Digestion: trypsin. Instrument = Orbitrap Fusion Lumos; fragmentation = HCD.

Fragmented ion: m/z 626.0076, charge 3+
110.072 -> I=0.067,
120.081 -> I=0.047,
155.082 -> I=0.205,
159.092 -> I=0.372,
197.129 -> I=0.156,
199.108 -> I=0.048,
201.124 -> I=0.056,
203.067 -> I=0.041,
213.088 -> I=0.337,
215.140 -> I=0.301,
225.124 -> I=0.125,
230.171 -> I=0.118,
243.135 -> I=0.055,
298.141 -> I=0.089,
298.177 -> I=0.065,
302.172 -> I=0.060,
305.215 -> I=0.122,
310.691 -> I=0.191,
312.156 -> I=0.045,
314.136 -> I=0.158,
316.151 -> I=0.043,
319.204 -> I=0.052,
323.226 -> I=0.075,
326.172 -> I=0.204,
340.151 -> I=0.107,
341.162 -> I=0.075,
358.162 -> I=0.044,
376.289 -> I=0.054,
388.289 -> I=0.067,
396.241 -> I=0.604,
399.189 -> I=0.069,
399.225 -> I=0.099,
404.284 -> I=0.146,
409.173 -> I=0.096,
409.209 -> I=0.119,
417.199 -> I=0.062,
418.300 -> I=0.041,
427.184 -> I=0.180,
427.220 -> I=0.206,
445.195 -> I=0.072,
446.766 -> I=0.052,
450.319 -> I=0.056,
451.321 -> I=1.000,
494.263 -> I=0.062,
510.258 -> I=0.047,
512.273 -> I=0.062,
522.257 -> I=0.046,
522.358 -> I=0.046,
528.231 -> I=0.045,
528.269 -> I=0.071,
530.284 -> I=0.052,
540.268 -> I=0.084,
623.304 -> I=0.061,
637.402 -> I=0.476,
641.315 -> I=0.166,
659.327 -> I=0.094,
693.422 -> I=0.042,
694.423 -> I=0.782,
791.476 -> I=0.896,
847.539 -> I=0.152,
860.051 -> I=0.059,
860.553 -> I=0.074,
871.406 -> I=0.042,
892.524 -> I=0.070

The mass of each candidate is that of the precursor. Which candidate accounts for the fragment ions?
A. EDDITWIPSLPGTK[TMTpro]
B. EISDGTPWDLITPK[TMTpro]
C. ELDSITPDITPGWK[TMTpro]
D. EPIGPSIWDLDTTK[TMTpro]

ELDSITPDITPGWK[TMTpro], labeled C. Matched b and y ions per candidate: 1 for A, 3 for B, 13 for C and 2 for D.

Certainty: 0.99
Annotated peaks:
  451.321 y1
  637.402 y2
  319.204 y2 2+
  694.423 y3
  791.476 y4
  396.241 y4 2+
  892.524 y5
  446.766 y5 2+
  243.135 b2
  358.162 b3
  445.195 b4
  659.327 b6
  871.406 b8
  310.691 y2-NH3 2+
  225.124 b2-H2O
  340.151 b3-H2O
  427.184 b4-H2O
  540.268 b5-H2O
  641.315 b6-H2O
  215.140 a2
  417.199 a4
  155.082 internal PG
  199.108 internal TP
  201.124 internal SI
  203.067 internal DS
  213.088 internal PD
  298.141 internal LDS-H2O
  302.172 internal SIT
  314.136 internal TPD
  316.151 internal LDS
  326.172 internal PDI
  341.162 internal PGW
  399.225 internal SITP
  427.220 internal ITPD
  159.092 imm(W)
  305.215 intact tag